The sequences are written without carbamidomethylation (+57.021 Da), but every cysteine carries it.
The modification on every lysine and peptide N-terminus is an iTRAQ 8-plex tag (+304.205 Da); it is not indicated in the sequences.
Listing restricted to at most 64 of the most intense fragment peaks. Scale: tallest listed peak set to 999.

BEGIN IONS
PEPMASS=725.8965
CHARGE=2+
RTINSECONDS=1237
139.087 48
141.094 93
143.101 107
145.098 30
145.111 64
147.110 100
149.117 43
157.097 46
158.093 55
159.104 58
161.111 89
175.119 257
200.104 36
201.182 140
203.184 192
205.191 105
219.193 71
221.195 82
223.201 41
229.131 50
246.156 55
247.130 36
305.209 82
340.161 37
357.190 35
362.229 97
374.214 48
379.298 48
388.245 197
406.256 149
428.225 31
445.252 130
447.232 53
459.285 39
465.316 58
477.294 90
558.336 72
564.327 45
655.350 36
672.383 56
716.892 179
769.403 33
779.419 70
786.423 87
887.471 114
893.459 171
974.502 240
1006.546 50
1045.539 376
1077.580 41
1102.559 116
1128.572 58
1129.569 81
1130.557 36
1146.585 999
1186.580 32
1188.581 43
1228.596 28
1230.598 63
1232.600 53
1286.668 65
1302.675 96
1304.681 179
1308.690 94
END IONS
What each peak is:
* 175.12 = y1
* 246.16 = y2
* 374.21 = y3
* 445.25 = y4
* 558.34 = y5
* 672.38 = y6
* 786.42 = y7
* 887.47 = y8
* 974.50 = y9
* 1045.54 = y10
* 406.26 = b1
* 477.29 = b2
* 564.33 = b3
* 779.42 = b5
* 893.46 = b6
* 1006.55 = b7
* 1077.58 = b8
* 158.09 = y1-17
* 229.13 = y2-17
* 357.19 = y3-17
* 428.23 = y4-17
* 655.35 = y6-17
* 769.40 = y7-17
* 459.29 = b2-18
* 716.89 = precursor-18^2
Candidates, best first:
1. TASTNNIAQAR (99%)
Modified residues: only the fixed ones
Mass error: -4.0 ppm
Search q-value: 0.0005
Protein match: Guanine nucleotide-binding protein subunit gamma (GNG12, B9TRW9)
Location: 5-15
Measured neutral mass: 1449.778 Da

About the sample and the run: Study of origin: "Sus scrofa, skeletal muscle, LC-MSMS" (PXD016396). The biological source of the sample is Sus scrofa domesticus. Digestion protease: trypsin. MS instrument: Orbitrap Fusion | fragmentation: HCD.